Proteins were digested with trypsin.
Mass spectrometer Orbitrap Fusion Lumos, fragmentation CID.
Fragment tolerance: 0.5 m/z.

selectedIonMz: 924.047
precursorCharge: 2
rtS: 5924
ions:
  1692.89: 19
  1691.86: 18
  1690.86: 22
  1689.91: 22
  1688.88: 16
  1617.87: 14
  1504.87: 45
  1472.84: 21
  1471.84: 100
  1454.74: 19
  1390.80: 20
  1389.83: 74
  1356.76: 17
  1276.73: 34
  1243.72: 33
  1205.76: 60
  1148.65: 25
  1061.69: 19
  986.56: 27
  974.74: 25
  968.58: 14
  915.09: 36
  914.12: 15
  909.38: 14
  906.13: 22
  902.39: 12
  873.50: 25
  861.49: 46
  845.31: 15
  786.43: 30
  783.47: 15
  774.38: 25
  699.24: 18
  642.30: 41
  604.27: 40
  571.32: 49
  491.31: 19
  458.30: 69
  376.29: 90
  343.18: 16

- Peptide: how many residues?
  14 residues in total.

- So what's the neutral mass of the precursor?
  1846.079 Da, calculated as (m/z − 1.00728) × 2.

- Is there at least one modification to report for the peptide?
  Yes. Modification(s): a TMT 6/10/11-plex tag on the N-terminus and a TMT 6/10/11-plex tag on K14.

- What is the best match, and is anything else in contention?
    [TMT6plex]-IDLAGSSLSGILDK[TMT6plex] | firm

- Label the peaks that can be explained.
  1471.84 [b13] | 376.29 [y1] | 1389.83 [y12] | 458.30 [b2] | 1205.76 [y10] | 571.32 [b3] | 861.49 [y6] | 1504.87 [y13] | 642.30 [b4] | 604.27 [y3] | 915.09 [prec-H2O++] | 1276.73 [y11] | 1243.72 [b11] | 786.43 [b6] | 986.56 [b8] | 774.38 [y5] | 1148.65 [y9] | 974.74 [y7] | 873.50 [b7] | 1472.84 [b13 13C] | 1390.80 [y12 13C] | 1061.69 [y8] | 491.31 [y2] | 1356.76 [b12] | 343.18 [b1] | 968.58 [b8-H2O]

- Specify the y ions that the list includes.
  y1, y2, y3, y5, y6, y7, y8, y9, y10, y11, y12 and y13.

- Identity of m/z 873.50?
  For m/z 873.50, the assignment is b7: the first 7 residues (IDLAGSS), charge 1+.

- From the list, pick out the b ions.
  b1, b2, b3, b4, b6, b7, b8, b11, b12 and b13.

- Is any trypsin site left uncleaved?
  Missed cleavages: none.